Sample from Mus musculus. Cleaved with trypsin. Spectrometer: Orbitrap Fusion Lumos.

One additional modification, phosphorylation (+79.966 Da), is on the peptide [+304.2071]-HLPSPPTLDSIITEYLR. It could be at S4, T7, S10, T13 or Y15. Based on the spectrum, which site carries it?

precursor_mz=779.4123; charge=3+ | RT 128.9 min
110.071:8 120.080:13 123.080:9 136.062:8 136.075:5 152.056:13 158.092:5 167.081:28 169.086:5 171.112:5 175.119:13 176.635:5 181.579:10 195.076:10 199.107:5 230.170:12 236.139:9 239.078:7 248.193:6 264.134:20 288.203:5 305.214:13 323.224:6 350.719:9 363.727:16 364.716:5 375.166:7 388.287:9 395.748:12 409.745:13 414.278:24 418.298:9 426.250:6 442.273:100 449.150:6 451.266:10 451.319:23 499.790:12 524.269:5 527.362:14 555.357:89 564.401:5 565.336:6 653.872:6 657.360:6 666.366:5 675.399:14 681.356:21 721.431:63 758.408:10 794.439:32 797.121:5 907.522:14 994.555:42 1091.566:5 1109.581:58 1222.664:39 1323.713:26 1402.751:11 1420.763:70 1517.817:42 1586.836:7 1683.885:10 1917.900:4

The modification is located at S4, i.e. [+304.2071]-HLPS[+79.9663]PPTLDSIITEYLR. When tested against y11 at 1323.713, y12 at 1420.763 and y13 at 1517.817, the placement at S4 holds and the placement at T7 does not. The assignment to S4 agrees with y8 at 994.555, y9 at 1109.581 and y12 at 1420.763, while the assignment to S10 does not. When tested against y8 at 994.555, y9 at 1109.581 and y12 at 1420.763, the placement at S4 holds and the placement at T13 does not.

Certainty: 99%
Fragment assignments: 175.119 y1 | 288.203 y2 | 451.266 y3 | 681.356 y5 | 794.439 y6 | 907.522 y7 | 994.555 y8 | 1109.581 y9 | 1222.664 y10 | 1323.713 y11 | 1420.763 y12 | 1517.817 y13 | 442.273 b1 | 555.357 b2 | 158.092 y1-NH3 | 1091.566 y9-H2O | 1402.751 y12-H2O | 1586.836 y14-H3PO4 | 1683.885 y15-H3PO4 | 721.431 b4-H3PO4 | 409.745 b5-H3PO4^2+ | 565.336 b8-H3PO4^2+ | 666.366 b10-H3PO4^2+ | 414.278 a1 | 527.362 a2 | 171.112 internal PT-CO | 199.107 internal PT | 524.269 internal PPTLD | 110.071 imm. H | 136.075 imm. Y | 305.214 intact tag